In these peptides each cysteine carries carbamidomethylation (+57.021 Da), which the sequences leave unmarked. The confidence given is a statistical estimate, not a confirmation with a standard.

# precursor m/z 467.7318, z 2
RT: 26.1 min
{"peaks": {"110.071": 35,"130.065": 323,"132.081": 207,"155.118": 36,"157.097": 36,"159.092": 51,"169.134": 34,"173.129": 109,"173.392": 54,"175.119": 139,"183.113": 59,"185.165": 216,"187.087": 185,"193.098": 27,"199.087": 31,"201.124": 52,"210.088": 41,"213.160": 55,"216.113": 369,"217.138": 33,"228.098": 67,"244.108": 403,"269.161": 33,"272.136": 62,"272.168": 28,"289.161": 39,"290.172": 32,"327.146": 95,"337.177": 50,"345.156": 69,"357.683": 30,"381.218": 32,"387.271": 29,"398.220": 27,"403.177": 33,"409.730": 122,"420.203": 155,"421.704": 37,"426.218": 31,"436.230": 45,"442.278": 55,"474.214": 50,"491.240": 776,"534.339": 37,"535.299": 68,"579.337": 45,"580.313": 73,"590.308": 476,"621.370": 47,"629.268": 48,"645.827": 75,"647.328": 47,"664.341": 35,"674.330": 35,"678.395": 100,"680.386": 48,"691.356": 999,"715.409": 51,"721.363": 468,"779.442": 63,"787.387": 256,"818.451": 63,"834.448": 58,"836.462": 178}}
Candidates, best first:
1. GWTVAMNR | confident, 99%
Molecular formula: C40H63N13O11S | Monoisotopic mass: 933.4491 Da | Mass error: -0.0 ppm | Intensity explained: 53% | Backbone bonds with an ion: 6 of 7 | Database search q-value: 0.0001 | Protein match: Uncharacterized protein (FEAC_28590, A0A0D8FT40) | Neutral mass: 933.449 Da | Residues the ladder does not order: G1-W2
Labelled peaks:
175.12 → y(1)
289.16 → y(2)
420.20 → y(3)
491.24 → y(4)
590.31 → y(5)
691.36 → y(6)
244.11 → b(2)
345.16 → b(3)
272.14 → y(2)-NH3
403.18 → y(3)-NH3
474.21 → y(4)-NH3
674.33 → y(6)-NH3
337.18 → y(6)-H2O++
327.15 → b(3)-H2O
426.22 → b(4)-H2O
216.11 → a(2)
173.13 → int(TV-CO)
183.11 → int(TV-H2O)
201.12 → int(TV)
159.09 → immonium W

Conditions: The sample was sourced from Ferrimicrobium acidiphilum DSM 19497. Recorded for this sample: run type: fraction series; strain: DSM 19497; material: cells; fraction: basic reverse phase fraction 09. Digestion was done with trypsin. MS2 spectra: HCD, acquired on Orbitrap Fusion.